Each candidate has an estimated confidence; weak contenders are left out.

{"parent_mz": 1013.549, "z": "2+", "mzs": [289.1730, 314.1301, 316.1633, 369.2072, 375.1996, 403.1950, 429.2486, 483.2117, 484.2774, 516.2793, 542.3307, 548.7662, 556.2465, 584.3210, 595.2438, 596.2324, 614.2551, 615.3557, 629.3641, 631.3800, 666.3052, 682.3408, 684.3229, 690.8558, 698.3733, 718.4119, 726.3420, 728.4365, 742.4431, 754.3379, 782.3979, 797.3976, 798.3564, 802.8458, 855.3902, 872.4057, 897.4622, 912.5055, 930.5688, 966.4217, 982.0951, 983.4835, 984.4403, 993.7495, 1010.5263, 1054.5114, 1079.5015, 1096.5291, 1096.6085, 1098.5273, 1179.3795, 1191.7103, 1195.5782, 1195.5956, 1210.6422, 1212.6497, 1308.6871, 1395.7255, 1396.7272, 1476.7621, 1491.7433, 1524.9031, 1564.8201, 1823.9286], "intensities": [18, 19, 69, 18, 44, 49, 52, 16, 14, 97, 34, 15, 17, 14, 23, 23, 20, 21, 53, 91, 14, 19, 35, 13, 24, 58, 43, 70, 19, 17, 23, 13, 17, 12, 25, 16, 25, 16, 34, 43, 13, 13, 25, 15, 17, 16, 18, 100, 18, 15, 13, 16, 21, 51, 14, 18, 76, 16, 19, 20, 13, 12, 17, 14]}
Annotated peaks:
| m/z | ion |
|---|---|
| 1096.53 | b10 |
| 631.38 | y6 |
| 1308.69 | b12 |
| 316.16 | internal PAF |
| 718.41 | y7 |
| 429.25 | internal PAFI |
| 1195.60 | b11 |
| 403.20 | internal SPAF |
| 726.34 | b7 |
| 966.42 | b9-NH3 |
| 684.32 | internal PSELEQ |
| 542.33 | internal PAFIL |
| 930.57 | y9 |
| 855.39 | b8 |
| 595.24 | b6-H2O |
| 596.23 | b6-NH3 |
| 1396.73 | b13 iso1 |
| 1079.50 | b10-NH3 |
| 1395.73 | b13 |
| 484.28 | internal LEQI |
| 1823.93 | b17 |
Ranking:
  NANPSELEQIVLSPAFILA: 90%
Molecular formula: C92H148N22O29
Calculated mass: 2025.0783 Da
Matched intensity: 49%
From protein: Collagen alpha-3(VI) chain (Col6a3, E9PWQ3)
Location: 976-994
Organism: Mus musculus
Neutral mass: 2025.083 Da
Termini: one end was not made by the enzyme

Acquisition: Taxon: Mus musculus. Recorded for this sample: material: sperm from caudal epididymis; time: 8 weeks old; multiplexed genotypes: Tmem232 knockout and wild type. The proteins had been digested by trypsin. These spectra were measured on timsTOF Pro. The peak lists were processed by MaxQuant, which moves fragments of known charge to their 1+ m/z.